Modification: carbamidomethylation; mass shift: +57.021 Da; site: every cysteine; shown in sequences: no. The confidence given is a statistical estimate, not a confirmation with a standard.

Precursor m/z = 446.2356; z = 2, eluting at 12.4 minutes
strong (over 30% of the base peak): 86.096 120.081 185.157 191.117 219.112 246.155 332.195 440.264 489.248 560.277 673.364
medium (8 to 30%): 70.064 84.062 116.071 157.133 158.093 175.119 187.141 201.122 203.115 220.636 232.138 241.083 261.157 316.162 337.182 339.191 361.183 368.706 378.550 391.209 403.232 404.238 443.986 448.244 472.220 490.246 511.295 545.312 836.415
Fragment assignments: {"175.12": "y1", "246.16": "y2", "361.18": "y3", "560.28": "y6", "673.36": "y7", "337.18": "y7^2", "219.11": "b2", "332.20": "b3", "403.23": "b4", "158.09": "y1-NH3", "472.22": "y5-NH3", "191.12": "a2", "261.16": "int(FL)", "86.10": "L/I immonium", "120.08": "F immonium"}
Top hit: AFLAGADAR 99%
Mods: none
Elemental formula: C39H62N12O12
Theoretical neutral mass: 890.4610 Da
Error: -4.9 ppm
Bond coverage: 6 of 8
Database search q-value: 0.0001
Organism: Pseudomonas taiwanensis

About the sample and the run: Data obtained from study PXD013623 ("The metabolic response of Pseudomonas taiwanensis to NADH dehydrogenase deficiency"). The sample under study is from Pseudomonas taiwanensis. The sample: strain: VLB120; material: cells. Protein digestion was performed with trypsin. The mass spectrometer was 6550 iFunnel Q-TOF LC/MS.